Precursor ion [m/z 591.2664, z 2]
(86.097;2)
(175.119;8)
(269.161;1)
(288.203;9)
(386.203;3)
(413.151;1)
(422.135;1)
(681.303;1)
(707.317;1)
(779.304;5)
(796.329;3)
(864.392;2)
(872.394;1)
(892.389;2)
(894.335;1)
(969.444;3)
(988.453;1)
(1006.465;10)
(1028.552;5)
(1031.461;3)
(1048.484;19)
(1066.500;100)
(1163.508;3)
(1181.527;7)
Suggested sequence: DPPGNIFDIR, carrying a calcium ion in place of two protons (+37.947 Da) at an undetermined site
Posterior probability: 90%
Protein's organism: Nitrososphaera viennensis | Observed mass: 1180.518 Da
Assignments: 175.119 (y1), 288.203 (y2), 872.394 (y7), 969.444 (y8), 1066.500 (y9), 894.335 (b8), 1048.484 (y9-H2O), 1181.527 (precursor), 86.097 (imm. L/I)

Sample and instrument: The sample was sourced from Nitrososphaera viennensis EN76. Conditions of this sample: strain: EN76; material: membrane fraction; medium: freshwater medium with ammonium chloride and pyruvate; setting: continuous bioreactor culture; extract: n-dodecyl-beta-D-maltoside solubilised membrane proteins, gel bands. Protease for the digest: trypsin. Acquired on Q Exactive HF. The software merged each recognised isotope cluster into one peak at charge 1.